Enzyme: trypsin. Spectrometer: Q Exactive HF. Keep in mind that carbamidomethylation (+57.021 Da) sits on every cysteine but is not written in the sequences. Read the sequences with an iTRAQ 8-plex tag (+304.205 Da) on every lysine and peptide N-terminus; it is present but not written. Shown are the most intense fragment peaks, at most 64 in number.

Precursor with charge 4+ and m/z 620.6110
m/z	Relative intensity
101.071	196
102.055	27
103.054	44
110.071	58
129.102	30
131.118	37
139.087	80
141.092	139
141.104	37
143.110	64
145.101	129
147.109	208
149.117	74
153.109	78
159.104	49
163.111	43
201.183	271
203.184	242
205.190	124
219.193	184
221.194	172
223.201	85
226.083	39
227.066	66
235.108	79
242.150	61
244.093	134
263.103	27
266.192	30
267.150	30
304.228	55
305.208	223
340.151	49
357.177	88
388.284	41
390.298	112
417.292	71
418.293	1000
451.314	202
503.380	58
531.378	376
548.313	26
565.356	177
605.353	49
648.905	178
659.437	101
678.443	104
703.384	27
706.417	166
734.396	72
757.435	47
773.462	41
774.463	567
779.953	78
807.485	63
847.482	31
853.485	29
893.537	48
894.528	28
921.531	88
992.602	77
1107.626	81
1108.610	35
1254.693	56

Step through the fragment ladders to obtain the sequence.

The precursor's neutral mass is 2478.415 Da, given m/z 620.6110 and charge 4+.

y series, read from the C-terminus, starting from water plus a proton (19.018):
y1 451.314: +432.296 = K(+304.21)
y2 565.356: +114.042 = N
y3 678.443: +113.087 = L/I
y4 807.485: +129.042 = E
Delta (MH+ - last y): 1671.94 = unidentified residues

Beginning at a proton (1.007), read the b ions from the N-terminus:
b1 418.293: +417.286 = L/I with the terminal +304.21
b2 531.378: +113.085 = L/I
b3 659.437: +128.059 = Q
b4 774.463: +115.026 = D
b5 921.531: +147.068 = F

Between the cleavages of b 921.531 and y 807.485, by the precursor mass: 751.41 = unidentified residues

Together the steps give LLQDF<gap 751.41>ELNK, with each open stretch written as its mass. Mass does not tell L from I, so L stands for either.

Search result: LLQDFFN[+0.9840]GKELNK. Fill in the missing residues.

The gap of 751.41 is FN[+0.9840]GK[+304.2054], calculated 751.417.
Total: 2478.425 Da calculated, 2478.415 Da from the precursor.

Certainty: secure, 99%
Matched peaks:
mz,ion
101.071,Imm-Q
102.055,Imm-E
235.108,internal DF-CO
242.150,internal LQ
244.093,internal QD
263.103,internal DF
305.208,intact tag
357.177,internal LQD
390.298,a1
418.293,b1
451.314,y1
503.380,a2
531.378,b2
565.356,y2
605.353,internal N[+0.9840]GK
648.905,y6²⁺
659.437,b3
678.443,y3
706.417,y7²⁺
734.396,internal N[+0.9840]GKE
757.435,b4-NH3
774.463,b4
779.953,y8²⁺
807.485,y4
853.485,y9²⁺
893.537,a5
921.531,b5